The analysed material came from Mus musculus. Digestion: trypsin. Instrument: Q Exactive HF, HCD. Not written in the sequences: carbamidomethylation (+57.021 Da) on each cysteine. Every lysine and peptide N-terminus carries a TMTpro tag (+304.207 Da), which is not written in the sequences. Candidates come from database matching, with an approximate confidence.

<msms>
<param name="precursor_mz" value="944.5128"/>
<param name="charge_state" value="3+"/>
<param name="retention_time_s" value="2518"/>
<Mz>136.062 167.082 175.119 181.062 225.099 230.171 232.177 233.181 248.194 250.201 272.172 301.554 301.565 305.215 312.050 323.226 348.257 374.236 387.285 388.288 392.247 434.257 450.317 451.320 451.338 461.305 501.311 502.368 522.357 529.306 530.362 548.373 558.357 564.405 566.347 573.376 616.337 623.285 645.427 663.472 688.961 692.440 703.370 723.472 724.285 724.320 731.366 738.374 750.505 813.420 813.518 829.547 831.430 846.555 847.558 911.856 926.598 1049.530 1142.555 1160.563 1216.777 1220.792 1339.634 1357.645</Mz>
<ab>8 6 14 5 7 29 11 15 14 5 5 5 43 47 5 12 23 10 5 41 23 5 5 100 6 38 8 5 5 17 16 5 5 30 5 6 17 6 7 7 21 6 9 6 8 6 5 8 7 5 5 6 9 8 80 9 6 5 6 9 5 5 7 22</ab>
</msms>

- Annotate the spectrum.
  451.320  y1 +K
564.405  y2 +I
663.472  y3 +V
750.505  y4 +S
847.558  y5 +P
688.961  y7^2 +PK
392.247  b1 +S
529.306  b2 +H
616.337  b3 +S
703.370  b4 +S
831.430  b5 +Q
1160.563  b8 +NSQ
829.547  y5-18
723.472  y8-98^2
813.420  b5-18
1142.555  b8-18
1357.645  b10-98
501.311  a2
911.856  precursor-98^3
225.099  HS internal
502.368  PK-28 internal
530.362  PK internal
813.518  PKPSV internal
926.598  PKPSVI internal
305.215  intact tag

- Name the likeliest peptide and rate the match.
  SHSSQNSQQS[Phospho]PKPSVIK (99%)

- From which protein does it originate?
  Protein piccolo (Pclo, Q9QYX7), residues 4765 to 4781.

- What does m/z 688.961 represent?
  m/z 688.961 represents y7^2, namely the last 7 residues (PKPSVIK), charge 2+.